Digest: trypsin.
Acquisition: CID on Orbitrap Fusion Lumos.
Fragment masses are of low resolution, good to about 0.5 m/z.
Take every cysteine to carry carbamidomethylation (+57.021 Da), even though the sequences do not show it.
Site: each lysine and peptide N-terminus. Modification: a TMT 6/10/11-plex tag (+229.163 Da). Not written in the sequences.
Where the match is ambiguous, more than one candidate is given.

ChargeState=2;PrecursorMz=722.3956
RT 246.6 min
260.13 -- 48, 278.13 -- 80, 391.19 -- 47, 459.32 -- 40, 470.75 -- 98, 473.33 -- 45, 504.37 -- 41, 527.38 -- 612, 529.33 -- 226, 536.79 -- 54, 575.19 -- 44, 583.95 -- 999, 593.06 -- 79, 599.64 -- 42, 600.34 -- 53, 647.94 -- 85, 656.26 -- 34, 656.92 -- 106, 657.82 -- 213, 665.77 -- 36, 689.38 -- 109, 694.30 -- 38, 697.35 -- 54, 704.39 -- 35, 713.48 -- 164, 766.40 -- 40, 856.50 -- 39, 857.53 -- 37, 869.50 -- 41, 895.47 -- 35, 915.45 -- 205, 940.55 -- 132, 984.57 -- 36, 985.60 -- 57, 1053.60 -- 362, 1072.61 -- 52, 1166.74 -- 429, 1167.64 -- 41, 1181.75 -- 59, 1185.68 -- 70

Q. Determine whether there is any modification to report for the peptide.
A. No reportable modification.

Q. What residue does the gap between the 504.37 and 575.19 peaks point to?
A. The match is alanine (A): gap 70.82, residue mass 71.04.

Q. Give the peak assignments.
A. y_2 at 278.13, y_3 at 391.19, y_4 at 504.37, y_5 at 575.19, y_9 at 915.45, b_2 at 529.33, b_4 at 697.35, b_6 at 869.50, b_7 at 940.55, b_8 at 1053.60, b_9 at 1166.74, y_2-H2O at 260.13, precursor-H2O^2 at 713.48, b_9 iso1 at 1167.64

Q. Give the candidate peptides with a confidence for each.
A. WLPAGDALLQM, very strong, 99%

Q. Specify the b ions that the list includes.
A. b2, b4, b6, b7, b8 and b9.

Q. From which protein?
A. Elongation factor 2 (Eef2, P05197), residues 343 to 353.